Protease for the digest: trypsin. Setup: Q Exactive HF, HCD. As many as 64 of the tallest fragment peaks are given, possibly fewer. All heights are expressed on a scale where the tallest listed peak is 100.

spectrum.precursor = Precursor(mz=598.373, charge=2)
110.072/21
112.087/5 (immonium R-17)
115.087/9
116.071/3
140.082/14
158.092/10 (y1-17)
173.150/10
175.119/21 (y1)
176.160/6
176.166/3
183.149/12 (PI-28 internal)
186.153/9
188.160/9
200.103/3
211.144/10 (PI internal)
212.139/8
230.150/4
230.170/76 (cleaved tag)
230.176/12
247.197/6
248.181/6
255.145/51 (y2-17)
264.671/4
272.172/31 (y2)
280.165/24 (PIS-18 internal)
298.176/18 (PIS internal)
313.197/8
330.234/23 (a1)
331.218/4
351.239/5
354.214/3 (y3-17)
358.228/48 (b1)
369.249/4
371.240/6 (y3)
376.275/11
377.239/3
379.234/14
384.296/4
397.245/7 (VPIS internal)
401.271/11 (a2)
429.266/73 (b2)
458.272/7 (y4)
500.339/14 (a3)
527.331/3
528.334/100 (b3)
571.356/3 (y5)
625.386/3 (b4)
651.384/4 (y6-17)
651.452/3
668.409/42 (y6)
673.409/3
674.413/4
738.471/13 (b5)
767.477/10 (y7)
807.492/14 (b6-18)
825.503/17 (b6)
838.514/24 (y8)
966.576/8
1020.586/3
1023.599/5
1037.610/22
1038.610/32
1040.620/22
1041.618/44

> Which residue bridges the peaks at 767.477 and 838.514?
Difference 71.037, in line with alanine (A) (residue mass 71.037).

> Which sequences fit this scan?
* [+229.1629]-QAVPISVPR (very strong, 99%)

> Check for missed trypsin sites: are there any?
Count: 0.

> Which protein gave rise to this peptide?
Sorting nexin-27 (SNX27, Q96L92), residues 161 to 169.

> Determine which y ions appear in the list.
y1, y2, y3, y4, y5, y6, y7 and y8.

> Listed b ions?
b1, b2, b3, b4, b5 and b6.